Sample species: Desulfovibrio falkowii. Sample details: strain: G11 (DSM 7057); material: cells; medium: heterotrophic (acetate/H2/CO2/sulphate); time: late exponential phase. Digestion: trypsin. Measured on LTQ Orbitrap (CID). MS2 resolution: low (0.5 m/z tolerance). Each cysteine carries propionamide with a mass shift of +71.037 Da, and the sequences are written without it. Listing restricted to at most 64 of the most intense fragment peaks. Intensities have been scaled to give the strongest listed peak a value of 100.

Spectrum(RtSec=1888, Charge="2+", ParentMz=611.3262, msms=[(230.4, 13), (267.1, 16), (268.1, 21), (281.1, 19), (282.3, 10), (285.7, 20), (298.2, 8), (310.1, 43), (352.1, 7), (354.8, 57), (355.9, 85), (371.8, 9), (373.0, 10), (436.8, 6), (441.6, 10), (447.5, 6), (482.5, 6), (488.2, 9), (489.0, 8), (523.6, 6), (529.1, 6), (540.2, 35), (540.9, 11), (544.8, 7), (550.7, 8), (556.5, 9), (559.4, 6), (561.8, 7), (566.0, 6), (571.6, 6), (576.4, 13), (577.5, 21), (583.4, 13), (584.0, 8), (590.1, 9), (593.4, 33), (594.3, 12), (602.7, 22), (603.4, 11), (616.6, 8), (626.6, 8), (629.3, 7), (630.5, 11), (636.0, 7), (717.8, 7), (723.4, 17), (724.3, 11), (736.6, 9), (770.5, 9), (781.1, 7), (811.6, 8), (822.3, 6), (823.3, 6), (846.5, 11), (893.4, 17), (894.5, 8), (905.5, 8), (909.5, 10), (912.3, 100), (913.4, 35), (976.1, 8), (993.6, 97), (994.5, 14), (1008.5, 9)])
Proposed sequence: AAADAVIKGDYK
Estimated confidence: very high
Close rivals: none
Molecular formula: C54H88N14O18
Matched intensity: 25%
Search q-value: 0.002
Neutral mass: 1220.638 Da
Peak labels: [(912.3, "b10"), (310.1, "y2"), (540.2, "y10^2+"), (913.4, "b10 isotope"), (893.4, "y8"), (723.4, "y6"), (1008.5, "y9"), (822.3, "y7")]